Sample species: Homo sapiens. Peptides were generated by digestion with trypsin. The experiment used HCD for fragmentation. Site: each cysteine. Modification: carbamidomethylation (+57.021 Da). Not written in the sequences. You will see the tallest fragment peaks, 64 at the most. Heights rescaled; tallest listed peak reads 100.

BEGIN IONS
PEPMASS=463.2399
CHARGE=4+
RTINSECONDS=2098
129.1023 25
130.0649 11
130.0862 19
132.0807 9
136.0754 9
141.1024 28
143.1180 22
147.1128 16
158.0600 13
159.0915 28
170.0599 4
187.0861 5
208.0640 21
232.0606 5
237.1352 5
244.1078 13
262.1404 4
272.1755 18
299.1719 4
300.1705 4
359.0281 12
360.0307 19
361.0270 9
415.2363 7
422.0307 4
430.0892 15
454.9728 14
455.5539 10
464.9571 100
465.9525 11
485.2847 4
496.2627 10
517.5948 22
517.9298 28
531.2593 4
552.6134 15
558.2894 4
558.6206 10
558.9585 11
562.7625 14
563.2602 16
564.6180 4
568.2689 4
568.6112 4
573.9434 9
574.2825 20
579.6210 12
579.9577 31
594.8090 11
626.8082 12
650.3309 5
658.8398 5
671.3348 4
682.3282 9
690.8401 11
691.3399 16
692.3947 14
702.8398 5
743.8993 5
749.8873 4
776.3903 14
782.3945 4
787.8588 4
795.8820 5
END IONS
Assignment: LWGIQKNRPAM[Oxidation]NYDK
Assignment confidence: secure, 99%
Chemical formula: C82H128N24O23S
Matched intensity: 35%
Cleavages seen: 7 of 14
Protein's organism: Homo sapiens
Order not shown by the fragments: G3-I4, N7-Y13
Fragment assignments: y1-H2O at 129.1023 | y1-NH3 at 130.0862 | immonium Y at 136.0754 | y1 at 147.1128 | immonium W at 159.0915 | y2 at 262.1404 | a2 at 272.1755 | internal-GIQ at 299.1719 | b2 at 300.1705 | y13+++ at 517.5948 | y13+++ 13C at 517.9298 | y9++ at 562.7625 | y9++ 13C at 563.2602 | b14+++ at 568.6112 | y14+++ at 579.6210 | y10-CH4SO++ at 594.8090 | y10++ at 626.8082 | y11-CH4SO++ at 658.8398 | y11-NH3++ at 682.3282 | y11++ at 690.8401 | y11++ 13C at 691.3399